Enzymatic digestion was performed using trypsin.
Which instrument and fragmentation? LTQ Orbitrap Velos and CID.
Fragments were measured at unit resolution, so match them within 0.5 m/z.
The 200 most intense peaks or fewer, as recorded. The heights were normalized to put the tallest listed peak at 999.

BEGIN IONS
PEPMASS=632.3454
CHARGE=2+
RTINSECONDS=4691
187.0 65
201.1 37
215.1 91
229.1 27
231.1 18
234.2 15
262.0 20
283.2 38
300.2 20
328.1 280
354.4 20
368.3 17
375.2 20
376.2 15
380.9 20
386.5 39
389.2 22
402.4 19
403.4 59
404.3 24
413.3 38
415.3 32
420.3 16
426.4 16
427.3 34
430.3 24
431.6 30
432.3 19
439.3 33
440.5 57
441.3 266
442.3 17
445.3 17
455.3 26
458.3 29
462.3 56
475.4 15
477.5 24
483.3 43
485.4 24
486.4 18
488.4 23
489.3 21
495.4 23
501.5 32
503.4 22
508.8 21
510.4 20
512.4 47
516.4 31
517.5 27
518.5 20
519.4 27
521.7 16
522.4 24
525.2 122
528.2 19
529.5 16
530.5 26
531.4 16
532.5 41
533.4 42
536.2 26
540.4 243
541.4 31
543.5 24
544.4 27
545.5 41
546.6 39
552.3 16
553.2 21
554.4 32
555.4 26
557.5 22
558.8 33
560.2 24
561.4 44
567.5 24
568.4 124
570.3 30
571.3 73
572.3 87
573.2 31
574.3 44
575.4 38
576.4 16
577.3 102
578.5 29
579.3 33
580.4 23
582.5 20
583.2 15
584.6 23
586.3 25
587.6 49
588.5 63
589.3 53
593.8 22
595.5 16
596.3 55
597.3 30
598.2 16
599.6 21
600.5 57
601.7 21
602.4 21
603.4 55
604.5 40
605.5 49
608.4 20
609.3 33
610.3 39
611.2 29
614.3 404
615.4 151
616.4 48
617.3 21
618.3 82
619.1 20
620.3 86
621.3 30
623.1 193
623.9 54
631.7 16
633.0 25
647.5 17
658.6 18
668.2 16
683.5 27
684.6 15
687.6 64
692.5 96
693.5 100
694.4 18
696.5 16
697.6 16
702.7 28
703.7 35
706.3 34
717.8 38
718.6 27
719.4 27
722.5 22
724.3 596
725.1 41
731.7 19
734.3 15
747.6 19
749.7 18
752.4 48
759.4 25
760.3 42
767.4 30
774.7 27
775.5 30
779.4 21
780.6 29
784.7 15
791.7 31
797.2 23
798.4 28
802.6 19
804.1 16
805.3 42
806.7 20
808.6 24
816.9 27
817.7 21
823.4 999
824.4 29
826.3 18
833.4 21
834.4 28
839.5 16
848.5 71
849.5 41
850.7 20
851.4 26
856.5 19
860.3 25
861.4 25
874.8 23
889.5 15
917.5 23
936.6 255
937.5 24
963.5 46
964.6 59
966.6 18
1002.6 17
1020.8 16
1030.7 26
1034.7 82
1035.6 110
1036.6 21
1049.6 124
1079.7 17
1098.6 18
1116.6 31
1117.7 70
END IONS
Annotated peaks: b2 = 215.1 | a3 = 300.2 | b3 = 328.1 | a4 = 413.3 | b4 = 441.3 | b4 isotope = 442.3 | y4 = 462.3 | b5-18 = 522.4 | y9^2 = 525.2 | b5 = 540.4 | b5 isotope = 541.4 | y5 = 577.3 | y5 isotope = 578.5 | y6 = 724.3 | y7 = 823.4 | y7 isotope = 824.4 | b8 = 917.5 | y8 = 936.6 | y8 isotope = 937.5 | y9 = 1049.6 | b10 = 1117.7
Candidate: DVLIVFDDLSK
Estimated confidence: near certain, 99%
Monoisotopic mass: 1262.6758 Da; Bonds covered: 8 of 10; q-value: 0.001; Measured neutral mass: 1262.676 Da; Order not shown by the fragments: D1-V2, L9-S10